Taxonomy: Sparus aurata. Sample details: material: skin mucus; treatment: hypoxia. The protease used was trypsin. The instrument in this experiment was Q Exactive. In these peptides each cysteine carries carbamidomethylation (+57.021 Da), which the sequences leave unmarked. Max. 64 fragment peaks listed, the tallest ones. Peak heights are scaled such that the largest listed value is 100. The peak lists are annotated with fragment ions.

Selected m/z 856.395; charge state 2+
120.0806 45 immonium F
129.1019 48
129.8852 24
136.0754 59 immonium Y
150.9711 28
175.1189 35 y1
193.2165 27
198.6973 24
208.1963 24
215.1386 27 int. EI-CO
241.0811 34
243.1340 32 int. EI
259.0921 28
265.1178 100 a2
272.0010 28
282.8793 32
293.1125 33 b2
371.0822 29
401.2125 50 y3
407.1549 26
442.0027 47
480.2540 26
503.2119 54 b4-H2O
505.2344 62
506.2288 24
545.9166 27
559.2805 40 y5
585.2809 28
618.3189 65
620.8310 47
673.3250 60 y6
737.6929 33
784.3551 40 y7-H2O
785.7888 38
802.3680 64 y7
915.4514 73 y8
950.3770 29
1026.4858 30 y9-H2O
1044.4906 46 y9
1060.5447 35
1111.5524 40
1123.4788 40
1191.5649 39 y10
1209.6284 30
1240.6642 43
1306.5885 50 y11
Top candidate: EYLDFEIENGTPER [99%]
Modified residues: none
Formula: C75H110N18O28
Theoretical neutral mass: 1710.7737 Da
Bond coverage: 10 of 13
From protein: Pre-mRNA-processing factor 39 (PRPF39, A0A671YNW2)
Organism: Sparus aurata